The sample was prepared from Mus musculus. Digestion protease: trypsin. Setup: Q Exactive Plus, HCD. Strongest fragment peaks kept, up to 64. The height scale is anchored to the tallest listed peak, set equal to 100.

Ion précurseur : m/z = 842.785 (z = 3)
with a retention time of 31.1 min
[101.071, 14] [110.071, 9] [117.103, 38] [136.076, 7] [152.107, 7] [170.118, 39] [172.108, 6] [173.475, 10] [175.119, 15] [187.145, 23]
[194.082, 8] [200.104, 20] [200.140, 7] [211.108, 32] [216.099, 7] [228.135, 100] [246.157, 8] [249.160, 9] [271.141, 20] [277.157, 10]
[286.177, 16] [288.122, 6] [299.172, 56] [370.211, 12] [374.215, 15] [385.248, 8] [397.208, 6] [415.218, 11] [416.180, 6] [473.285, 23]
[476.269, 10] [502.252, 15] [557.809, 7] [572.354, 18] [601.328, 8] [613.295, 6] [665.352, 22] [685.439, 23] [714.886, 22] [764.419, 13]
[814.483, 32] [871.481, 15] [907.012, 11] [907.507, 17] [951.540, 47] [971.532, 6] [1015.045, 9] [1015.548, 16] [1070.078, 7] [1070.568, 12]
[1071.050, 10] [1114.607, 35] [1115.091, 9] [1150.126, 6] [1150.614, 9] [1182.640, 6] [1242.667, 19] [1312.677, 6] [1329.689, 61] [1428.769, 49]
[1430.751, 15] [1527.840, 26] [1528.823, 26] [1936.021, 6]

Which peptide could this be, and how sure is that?
1) VQAAQSEAK[hydroxyisobutyryl]VVSQYHELVVQAR (probable)

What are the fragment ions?
imm Q at 101.071, imm H at 110.071, imm Y at 136.076, QA-CO internal at 172.108, y1 at 175.119, QA internal at 200.104, a2 at 200.140, b2-NH3 at 211.108, QS internal at 216.099, b2 at 228.135, y2 at 246.157, QAA internal at 271.141, AK[hydroxyisobutyryl] internal at 286.177, SEA internal at 288.122, b3 at 299.172, b4 at 370.211, y3 at 374.215, AK[hydroxyisobutyryl]V internal at 385.248, EAK[hydroxyisobutyryl]-H2O internal at 397.208, EAK[hydroxyisobutyryl] internal at 415.218, AQSE internal at 416.180, y4 at 473.285, y8^2+ at 476.269, SEAK[hydroxyisobutyryl] internal at 502.252, y9^2+ at 557.809, y5 at 572.354, y11^2+ at 665.352, y6 at 685.439, y12^2+ at 714.886, y13^2+ at 764.419, y7 at 814.483, y14^2+ at 871.481, y15^2+ at 907.012, y15^2+ 13C at 907.507, y8 at 951.540, y16^2+ at 971.532, y17^2+ at 1015.045, y17^2+ 13C at 1015.548, y18-H2O^2+ at 1070.078, y18-NH3^2+ at 1070.568, y9 at 1114.607, y10 at 1242.667, y11-NH3 at 1312.677, y11 at 1329.689, y12 at 1428.769, y13 at 1527.840

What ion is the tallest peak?
m/z 228.135 represents b2, namely the first 2 residues (VQ), charge 1+.